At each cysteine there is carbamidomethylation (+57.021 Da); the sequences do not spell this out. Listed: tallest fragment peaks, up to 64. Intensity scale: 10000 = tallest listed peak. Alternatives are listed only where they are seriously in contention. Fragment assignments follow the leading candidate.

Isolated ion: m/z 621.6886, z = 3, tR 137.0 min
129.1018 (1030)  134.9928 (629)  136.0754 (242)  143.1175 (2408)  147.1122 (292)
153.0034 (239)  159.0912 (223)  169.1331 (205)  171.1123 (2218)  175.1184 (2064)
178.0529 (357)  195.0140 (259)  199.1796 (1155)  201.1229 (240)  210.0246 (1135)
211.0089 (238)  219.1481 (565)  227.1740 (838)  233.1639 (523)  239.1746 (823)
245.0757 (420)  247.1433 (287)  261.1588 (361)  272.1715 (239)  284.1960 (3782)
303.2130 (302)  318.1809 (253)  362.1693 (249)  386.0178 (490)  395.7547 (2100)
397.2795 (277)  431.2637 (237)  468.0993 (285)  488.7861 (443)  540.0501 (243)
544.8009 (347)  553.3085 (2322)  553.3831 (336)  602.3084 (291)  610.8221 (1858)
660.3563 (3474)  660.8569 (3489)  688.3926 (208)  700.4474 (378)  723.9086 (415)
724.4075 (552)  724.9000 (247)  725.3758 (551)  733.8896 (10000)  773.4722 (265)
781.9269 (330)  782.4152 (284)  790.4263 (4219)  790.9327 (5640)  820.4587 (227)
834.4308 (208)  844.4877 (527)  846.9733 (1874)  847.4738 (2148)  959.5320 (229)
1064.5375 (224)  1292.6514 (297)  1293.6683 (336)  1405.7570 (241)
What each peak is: 175.1184 y1, 303.2130 y2, 395.7547 y6²⁺, 488.7861 y8²⁺, 553.3085 y9²⁺, 610.8221 y10²⁺, 660.3563 y11²⁺, 733.8896 y12²⁺, 790.4263 y13²⁺, 846.9733 y14²⁺, 171.1123 b2, 284.1960 b3, 397.2795 b4, 773.4722 y6-NH3, 959.5320 y8-NH3, 602.3084 y10-NH3²⁺, 725.3758 y12-NH3²⁺, 143.1175 a2, 199.1796 internal LL-CO, 219.1481 internal FV-CO, 227.1740 internal LL, 233.1639 internal LF-CO, 245.0757 internal DE, 247.1433 internal FV, 261.1588 internal LF, 362.1693 internal FVD, 660.8569 y11²⁺ iso1, 790.9327 y13²⁺ iso1, 847.4738 y14²⁺ iso1
Candidates:
#1 GLLLFVDEADAFLRKR, 99%
Chemical formula: C86H139N23O23
Monoisotopic mass: 1862.0414 Da
Share of listed intensity explained: 81%
Bond coverage: 10 of 15
Precursor neutral mass: 1862.044 Da

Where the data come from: The study covers Homo sapiens and Mus musculus. For digestion, trypsin was used. Mass spectrometer: Q Exactive.